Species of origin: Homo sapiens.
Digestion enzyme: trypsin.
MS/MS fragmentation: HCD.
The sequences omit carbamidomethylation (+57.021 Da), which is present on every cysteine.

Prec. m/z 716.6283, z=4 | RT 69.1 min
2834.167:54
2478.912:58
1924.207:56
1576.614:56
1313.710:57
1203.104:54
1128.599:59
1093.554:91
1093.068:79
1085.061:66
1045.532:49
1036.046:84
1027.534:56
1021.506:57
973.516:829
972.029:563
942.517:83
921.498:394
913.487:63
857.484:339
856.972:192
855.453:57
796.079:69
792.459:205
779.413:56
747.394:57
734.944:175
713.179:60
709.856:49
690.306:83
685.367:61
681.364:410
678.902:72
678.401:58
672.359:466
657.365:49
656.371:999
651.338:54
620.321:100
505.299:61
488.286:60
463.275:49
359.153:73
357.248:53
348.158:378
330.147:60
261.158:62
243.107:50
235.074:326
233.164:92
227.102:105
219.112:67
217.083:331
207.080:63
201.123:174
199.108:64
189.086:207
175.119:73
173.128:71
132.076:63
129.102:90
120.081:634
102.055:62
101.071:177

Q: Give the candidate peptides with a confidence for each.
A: M(ox)SLIFANQTEEDILVRKELEEIAR
Confidence: confident
Alternatives: -

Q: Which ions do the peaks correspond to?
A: 101.071 -> immonium Q; 102.055 -> immonium E; 120.081 -> immonium F; 175.119 -> y1; 207.080 -> a2; 235.074 -> b2; 330.147 -> b3-H2O; 348.158 -> b3; 359.153 -> internal QTE; 488.286 -> y4; 678.401 -> y11²⁺; 678.902 -> y11²⁺ iso1; 734.944 -> y12²⁺; 792.459 -> y13²⁺; 856.972 -> y14²⁺; 921.498 -> y15²⁺; 972.029 -> y16²⁺; 1027.534 -> y17-NH3²⁺; 1036.046 -> y17²⁺; 1093.068 -> y18²⁺; 1128.599 -> y19²⁺

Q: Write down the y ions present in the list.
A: y1, y4, y11, y12, y13, y14, y15, y16, y17, y18 and y19.